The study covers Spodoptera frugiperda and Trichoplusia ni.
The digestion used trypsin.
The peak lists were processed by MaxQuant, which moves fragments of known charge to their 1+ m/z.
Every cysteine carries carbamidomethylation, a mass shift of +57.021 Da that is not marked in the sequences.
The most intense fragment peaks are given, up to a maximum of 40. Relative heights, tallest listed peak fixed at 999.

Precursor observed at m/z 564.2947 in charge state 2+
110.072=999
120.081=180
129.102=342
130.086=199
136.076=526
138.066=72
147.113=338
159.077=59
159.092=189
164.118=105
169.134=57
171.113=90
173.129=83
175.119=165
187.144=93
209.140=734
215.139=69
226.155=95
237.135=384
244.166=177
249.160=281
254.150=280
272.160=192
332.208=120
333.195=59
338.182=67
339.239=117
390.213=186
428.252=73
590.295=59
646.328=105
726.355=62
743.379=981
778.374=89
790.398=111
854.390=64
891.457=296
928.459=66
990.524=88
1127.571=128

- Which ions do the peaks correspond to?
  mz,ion
147.113,y(1)+ +K
333.195,y(2)+ +W
390.213,y(3)+ +G
590.295,y(5)+ +AE
778.374,y(7)+ +TS
891.457,y(8)+ +L
990.524,y(9)+ +V
237.135,b(2)+ +HV
129.102,y(1)-H2O+
130.086,y(1)-NH3+
332.208,b(3)-H2O+
209.140,a(2)+
159.077,SA internal
187.144,LT-CO internal
215.139,LT internal
110.072,H immonium
159.092,W immonium

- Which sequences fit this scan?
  {"HVLTSAEGWK": "99%"}

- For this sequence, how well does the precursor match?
  The error is -2.0 ppm, given a calculated m/z of 564.2958.

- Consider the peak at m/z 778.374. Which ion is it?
  The peak at m/z 778.374 is y(7)+: the last 7 residues (TSAEGWK), charge 1+.

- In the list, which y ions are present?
  y1, y2, y3, y5, y7, y8 and y9.